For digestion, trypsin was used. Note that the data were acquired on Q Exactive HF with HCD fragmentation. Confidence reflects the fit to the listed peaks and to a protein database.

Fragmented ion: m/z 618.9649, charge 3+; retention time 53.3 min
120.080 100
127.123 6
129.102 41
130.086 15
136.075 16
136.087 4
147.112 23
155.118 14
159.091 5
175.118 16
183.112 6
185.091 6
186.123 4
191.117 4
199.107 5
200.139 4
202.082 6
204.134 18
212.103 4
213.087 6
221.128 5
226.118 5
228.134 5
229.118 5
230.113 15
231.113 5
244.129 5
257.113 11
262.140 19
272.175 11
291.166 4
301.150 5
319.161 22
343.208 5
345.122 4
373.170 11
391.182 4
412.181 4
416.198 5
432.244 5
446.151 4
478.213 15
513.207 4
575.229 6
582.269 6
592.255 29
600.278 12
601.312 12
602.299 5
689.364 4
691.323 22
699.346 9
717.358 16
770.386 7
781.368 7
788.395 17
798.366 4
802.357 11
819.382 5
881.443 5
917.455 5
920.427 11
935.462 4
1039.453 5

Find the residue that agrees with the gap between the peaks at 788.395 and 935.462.
Peak-to-peak difference 147.067; matches phenylalanine (F), residue mass 147.068.

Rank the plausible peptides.
(+26.02)-KTC(+57.02)TTVAFTQVNSEDK (confidence 90%)

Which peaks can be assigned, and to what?
m/z 147.11: y1
m/z 262.14: y2
m/z 391.18: y3
m/z 478.21: y4
m/z 592.26: y5
m/z 691.32: y6
m/z 819.38: y7
m/z 920.43: y8
m/z 155.12: b1
m/z 416.20: b3
m/z 717.36: b6
m/z 788.40: b7
m/z 935.46: b8
m/z 129.10: y1-H2O
m/z 130.09: y1-NH3
m/z 244.13: y2-H2O
m/z 373.17: y3-H2O
m/z 575.23: y5-NH3
m/z 802.36: y7-NH3
m/z 600.28: b5-H2O
m/z 699.35: b6-H2O
m/z 770.39: b7-H2O
m/z 917.46: b8-H2O
m/z 127.12: a1
m/z 689.36: a6
m/z 200.14: internal QV-CO
m/z 202.08: internal NS
m/z 212.10: internal TQ-H2O
m/z 228.13: internal QV
m/z 230.11: internal TQ
m/z 301.15: internal VNS
m/z 446.15: internal NSED
m/z 120.08: Imm-F

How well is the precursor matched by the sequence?
Theory gives m/z 618.9683; the error is then -5.4 ppm.

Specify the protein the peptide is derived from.
Large ribosomal subunit protein eL8 (RPL7A, P62424), residues 197 to 212.